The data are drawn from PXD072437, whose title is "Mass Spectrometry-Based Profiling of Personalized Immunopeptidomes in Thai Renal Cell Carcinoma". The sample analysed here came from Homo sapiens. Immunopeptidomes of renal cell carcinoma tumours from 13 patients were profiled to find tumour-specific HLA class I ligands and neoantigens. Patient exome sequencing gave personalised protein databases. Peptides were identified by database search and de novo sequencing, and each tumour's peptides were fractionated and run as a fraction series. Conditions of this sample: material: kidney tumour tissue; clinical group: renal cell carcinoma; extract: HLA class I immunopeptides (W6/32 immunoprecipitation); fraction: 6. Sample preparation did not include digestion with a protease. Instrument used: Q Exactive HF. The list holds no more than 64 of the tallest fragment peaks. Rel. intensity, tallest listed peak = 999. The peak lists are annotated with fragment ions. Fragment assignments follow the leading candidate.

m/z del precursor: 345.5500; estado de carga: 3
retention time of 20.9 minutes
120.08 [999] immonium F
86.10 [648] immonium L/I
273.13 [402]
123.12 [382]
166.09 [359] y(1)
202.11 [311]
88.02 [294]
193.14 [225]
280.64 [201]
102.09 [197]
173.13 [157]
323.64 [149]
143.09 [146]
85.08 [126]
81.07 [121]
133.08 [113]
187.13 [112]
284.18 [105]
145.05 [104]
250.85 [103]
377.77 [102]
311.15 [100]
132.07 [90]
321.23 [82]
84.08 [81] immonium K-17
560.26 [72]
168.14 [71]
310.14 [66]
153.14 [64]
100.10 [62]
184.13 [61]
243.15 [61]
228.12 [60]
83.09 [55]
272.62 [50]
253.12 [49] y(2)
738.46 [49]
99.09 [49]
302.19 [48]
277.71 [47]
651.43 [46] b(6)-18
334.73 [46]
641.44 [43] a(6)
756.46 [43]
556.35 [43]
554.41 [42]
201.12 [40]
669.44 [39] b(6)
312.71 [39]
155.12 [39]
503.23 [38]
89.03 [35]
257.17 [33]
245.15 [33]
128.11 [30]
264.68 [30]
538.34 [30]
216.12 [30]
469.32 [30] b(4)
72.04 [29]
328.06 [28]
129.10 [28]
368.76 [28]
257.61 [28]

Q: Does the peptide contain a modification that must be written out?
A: The answer is no.

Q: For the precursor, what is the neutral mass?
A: The calculation (m/z − 1.00728) × 3 returns 1033.628 Da.

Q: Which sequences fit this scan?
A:
#1 ARKLISISF (prob. 90%)

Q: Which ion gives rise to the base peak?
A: The signal at m/z 120.08 corresponds to immonium F, namely the immonium ion of phenylalanine.

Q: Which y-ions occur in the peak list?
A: y1 and y2.

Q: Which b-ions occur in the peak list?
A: b4 and b6.